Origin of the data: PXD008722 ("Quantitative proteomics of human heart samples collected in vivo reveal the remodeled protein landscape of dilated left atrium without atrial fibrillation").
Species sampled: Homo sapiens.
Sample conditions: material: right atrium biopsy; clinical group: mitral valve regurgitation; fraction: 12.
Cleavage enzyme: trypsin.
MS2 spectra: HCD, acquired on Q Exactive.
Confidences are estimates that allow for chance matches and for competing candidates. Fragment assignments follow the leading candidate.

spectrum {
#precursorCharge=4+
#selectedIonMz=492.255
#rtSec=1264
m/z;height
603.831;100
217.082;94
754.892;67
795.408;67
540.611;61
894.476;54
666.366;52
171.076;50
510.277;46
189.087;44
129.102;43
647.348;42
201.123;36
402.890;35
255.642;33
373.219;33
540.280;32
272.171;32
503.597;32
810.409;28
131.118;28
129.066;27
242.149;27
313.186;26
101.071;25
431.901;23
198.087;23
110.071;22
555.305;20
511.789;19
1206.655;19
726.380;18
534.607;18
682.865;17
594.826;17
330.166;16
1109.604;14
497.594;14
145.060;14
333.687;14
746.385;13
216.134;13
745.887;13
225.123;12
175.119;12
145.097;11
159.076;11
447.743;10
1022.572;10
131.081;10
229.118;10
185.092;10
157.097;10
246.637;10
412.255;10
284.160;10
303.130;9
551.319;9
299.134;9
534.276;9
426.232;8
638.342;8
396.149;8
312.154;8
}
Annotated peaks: imm Q (101.071), imm H (110.071), int(GV-CO) (129.102), int(SA-CO) (131.081), int(GS) (145.060), int(GV) (157.097), int(SA) (159.076), y1 (175.119), int(SP) (185.092), a2 (189.087), int(DL-CO) (201.123), int(SK) (216.134), b2 (217.082), int(DL) (229.118), int(LQ) (242.149), y4-H2O 2+ (246.637), y4 2+ (255.642), y2 (272.171), int(GSAS) (303.130), b3-H2O (312.154), int(PSK) (313.186), b3 (330.166), y6 2+ (333.687), y3 (373.219), y11 3+ (402.890), int(PSKV) (412.255), y12 3+ (431.901), y8 2+ (447.743), y15 3+ (503.597), y4 (510.277), y9 2+ (511.789), y10 2+ (555.305), y11-H2O 2+ (594.826), y11 2+ (603.831), y12-H2O 2+ (638.342), y12 2+ (647.348), y6 (666.366), y13 2+ (682.865), y14 2+ (726.380), y15-H2O 2+ (745.887), y15-NH3 2+ (746.385), y15 2+ (754.892), y7 (795.408), y16-NH3 2+ (810.409), y8 (894.476), y9 (1022.572), y10 (1109.604), y11 (1206.655)
Top hit: TDLQGSASPSKVEGVHTPR
How sure: confident, 99%
Mods: none
Formula: C82H136N26O30
Bond coverage: 16 of 18
Protein: Phosphofurin acidic cluster sorting protein 1 (PACS1, Q6VY07)
Location: 488-506
Organism: Homo sapiens
Neutral mass: 1964.991 Da
Residues the ladder does not order: T1-D2, G14-V15